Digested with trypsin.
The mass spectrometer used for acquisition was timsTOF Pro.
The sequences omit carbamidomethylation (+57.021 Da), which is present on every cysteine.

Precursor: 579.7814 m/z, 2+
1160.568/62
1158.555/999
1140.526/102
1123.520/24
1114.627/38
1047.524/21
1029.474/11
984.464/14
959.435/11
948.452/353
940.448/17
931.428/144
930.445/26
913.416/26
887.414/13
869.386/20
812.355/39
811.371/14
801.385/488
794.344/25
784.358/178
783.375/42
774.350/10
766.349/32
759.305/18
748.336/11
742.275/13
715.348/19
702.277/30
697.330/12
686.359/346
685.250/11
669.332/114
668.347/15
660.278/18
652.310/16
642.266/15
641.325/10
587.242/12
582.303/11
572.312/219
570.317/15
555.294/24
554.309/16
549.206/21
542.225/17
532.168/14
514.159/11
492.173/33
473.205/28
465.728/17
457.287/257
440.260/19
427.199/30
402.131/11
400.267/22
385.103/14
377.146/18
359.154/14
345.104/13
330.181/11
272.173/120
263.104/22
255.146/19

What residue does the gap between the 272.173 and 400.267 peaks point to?
The match is lysine (K): gap 128.094, residue mass 128.095.

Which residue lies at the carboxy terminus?
Arginine, i.e. R.

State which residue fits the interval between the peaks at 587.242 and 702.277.
The match is aspartate (D): gap 115.035, residue mass 115.027.

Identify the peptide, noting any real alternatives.
[-18.0106]-EVFDNDGKPR, highly likely

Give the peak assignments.
272.17 y2 | 400.27 y3 | 457.29 y4 | 572.31 y5 | 686.36 y6 | 801.39 y7 | 948.45 y8 | 1047.52 y9 | 473.21 b4 | 587.24 b5 | 702.28 b6 | 759.31 b7 | 255.15 y2-NH3 | 440.26 y4-NH3 | 554.31 y5-H2O | 555.29 y5-NH3 | 668.35 y6-H2O | 669.33 y6-NH3 | 783.38 y7-H2O | 784.36 y7-NH3 | 930.45 y8-H2O | 931.43 y8-NH3 | 465.73 y8-H2O^2 | 685.25 b6-NH3 | 742.28 b7-NH3 | 869.39 b8-H2O | 330.18 a3 | 1158.56 prec | 263.10 internal FD | 345.10 internal DND | 377.15 internal FDN | 492.17 internal FDND

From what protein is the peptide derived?
Protein phosphatase 3 catalytic subunit alpha (Ppp3ca, P63328), residues 33 to 42.

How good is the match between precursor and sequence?
Against the calculated m/z of 579.7805, the error is +1.5 ppm.

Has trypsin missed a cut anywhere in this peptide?
No missed cleavages.